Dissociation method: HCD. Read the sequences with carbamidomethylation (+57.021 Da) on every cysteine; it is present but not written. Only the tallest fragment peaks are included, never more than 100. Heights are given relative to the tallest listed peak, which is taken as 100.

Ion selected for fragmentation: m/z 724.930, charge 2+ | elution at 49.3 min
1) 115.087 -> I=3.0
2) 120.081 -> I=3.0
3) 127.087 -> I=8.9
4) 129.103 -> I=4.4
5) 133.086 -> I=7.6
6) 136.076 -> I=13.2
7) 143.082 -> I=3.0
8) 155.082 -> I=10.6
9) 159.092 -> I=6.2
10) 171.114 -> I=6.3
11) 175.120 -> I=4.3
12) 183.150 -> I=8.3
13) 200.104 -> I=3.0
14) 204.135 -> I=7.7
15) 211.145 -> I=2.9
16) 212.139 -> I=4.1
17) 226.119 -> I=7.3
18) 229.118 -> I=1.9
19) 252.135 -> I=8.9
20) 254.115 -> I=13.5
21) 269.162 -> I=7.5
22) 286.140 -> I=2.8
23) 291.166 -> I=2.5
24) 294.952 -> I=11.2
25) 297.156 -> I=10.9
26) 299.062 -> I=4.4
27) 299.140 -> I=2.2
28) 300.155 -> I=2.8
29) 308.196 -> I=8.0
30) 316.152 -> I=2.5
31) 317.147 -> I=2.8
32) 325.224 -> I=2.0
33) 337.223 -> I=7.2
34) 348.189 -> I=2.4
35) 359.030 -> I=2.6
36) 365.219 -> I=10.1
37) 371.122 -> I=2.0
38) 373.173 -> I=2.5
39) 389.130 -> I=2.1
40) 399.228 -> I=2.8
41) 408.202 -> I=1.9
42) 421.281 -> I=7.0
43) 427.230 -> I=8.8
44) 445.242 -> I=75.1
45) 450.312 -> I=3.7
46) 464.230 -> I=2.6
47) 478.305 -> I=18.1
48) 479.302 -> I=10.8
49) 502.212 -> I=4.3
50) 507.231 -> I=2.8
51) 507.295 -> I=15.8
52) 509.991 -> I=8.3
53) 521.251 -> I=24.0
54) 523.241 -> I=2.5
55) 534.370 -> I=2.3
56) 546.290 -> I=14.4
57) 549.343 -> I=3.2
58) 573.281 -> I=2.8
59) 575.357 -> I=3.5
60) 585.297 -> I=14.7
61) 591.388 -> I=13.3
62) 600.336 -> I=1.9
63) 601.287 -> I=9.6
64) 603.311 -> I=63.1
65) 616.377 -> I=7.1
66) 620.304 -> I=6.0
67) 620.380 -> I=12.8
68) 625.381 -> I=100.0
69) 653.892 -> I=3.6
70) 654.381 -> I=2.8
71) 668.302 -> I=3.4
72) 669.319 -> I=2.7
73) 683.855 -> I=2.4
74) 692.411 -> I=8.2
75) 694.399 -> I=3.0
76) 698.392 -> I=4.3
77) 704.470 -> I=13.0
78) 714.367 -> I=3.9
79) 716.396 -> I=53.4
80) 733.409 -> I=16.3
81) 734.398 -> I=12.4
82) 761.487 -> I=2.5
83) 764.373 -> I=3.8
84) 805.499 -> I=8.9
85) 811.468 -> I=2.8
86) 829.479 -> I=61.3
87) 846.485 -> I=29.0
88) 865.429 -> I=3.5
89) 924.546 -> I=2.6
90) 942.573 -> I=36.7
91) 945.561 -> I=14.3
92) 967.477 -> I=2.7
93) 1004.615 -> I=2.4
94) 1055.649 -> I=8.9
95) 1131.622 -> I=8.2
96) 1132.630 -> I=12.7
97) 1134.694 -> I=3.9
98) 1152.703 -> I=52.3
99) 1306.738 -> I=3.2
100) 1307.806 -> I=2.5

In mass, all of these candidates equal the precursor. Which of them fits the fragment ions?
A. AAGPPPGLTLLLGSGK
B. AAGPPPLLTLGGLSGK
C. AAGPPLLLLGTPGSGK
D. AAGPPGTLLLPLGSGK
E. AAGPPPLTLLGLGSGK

Chosen: C (AAGPPLLLLGTPGSGK). Matched b and y ions per candidate: 10 for A, 9 for B, 19 for C, 10 for D and 10 for E.

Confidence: 99%
Peak identities: 115.087 is a2, 127.087 is int. GP-CO, 129.103 is y1-H2O, 143.082 is b2, 155.082 is int. GP, 171.114 is int. LG, 183.150 is int. PL-CO, 200.104 is b3, 204.135 is y2, 211.145 is int. PL, 226.119 is int. AGP, 252.135 is int. GPP, 269.162 is a4, 291.166 is y3, 297.156 is b4, 308.196 is int. PPL, 348.189 is y4, 365.219 is int. GPPL, 421.281 is int. PPLL, 427.230 is y5-H2O, 445.242 is y5, 479.302 is a6, 507.295 is b6, 534.370 is int. PPLLL, 546.290 is y6, 585.297 is y7-H2O, 603.311 is y7, 616.377 is y13-H2O++, 620.380 is b7, 625.381 is y13++, 653.892 is y14++, 698.392 is y8-H2O, 716.396 is y8, 811.468 is y9-H2O, 829.479 is y9, 924.546 is y10-H2O, 942.573 is y10, 1004.615 is b11, 1055.649 is y11, 1134.694 is y12-H2O, 1152.703 is y12